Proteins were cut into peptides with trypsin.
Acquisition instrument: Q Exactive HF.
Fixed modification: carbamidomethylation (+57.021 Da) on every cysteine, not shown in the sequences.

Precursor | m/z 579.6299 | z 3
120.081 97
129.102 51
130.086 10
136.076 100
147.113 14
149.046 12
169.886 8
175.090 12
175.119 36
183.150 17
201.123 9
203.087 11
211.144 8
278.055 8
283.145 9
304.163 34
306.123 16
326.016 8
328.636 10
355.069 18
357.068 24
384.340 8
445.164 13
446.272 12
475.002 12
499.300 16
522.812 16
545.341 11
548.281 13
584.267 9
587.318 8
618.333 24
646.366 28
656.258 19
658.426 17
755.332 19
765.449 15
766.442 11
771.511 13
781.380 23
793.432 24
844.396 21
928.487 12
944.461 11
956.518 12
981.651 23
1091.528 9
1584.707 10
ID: RALSAFFYYAKDER
Conf.: very high
Molecular formula: C81H117N21O22
Mass error: -0.2 ppm
Share of listed intensity explained: 47%
Cleavages seen: 7 of 13
Stretches of unproven order: R1-A5, A10-D12
Matched peaks:
- F immonium, 120.081
- Y immonium, 136.076
- y1, 175.119
- internal LS, 201.123
- y2, 304.163
- b5, 499.300
- y5, 618.333
- b6, 646.366
- a7, 765.449
- y6, 781.380
- b7, 793.432
- y7, 944.461
- b8, 956.518
- y8, 1091.528